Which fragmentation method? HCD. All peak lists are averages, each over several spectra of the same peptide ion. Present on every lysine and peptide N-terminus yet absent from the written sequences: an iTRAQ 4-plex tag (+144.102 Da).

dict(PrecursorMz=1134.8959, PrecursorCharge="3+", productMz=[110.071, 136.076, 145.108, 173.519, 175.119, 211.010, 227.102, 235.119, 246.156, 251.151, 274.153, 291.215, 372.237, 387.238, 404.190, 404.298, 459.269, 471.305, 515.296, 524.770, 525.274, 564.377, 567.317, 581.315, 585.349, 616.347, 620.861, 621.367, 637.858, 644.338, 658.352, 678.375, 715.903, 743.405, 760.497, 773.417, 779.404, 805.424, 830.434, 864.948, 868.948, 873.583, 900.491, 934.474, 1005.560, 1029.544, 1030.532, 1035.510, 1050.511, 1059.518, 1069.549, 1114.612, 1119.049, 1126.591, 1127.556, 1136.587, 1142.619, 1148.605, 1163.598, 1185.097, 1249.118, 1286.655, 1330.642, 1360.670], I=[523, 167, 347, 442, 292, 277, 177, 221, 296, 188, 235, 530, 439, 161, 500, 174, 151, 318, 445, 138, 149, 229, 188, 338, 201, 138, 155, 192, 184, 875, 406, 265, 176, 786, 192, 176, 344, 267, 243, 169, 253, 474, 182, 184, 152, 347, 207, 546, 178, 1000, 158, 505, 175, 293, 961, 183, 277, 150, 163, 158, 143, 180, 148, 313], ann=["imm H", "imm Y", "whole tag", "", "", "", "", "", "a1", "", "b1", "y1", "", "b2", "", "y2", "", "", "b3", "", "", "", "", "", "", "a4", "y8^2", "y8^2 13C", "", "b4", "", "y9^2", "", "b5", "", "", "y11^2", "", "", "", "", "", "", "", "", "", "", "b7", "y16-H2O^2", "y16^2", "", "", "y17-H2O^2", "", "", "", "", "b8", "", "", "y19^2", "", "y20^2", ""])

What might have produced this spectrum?
ELQEVYEIHPSFNDSDDEIRYQFLK
Confidence: almost certain

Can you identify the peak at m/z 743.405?
m/z 743.405 is b5: the first 5 residues (ELQEV), charge 1+.

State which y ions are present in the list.
y1, y2, y8, y9, y11, y16, y19 and y20.

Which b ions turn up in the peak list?
b1, b2, b3, b4, b5, b7 and b8.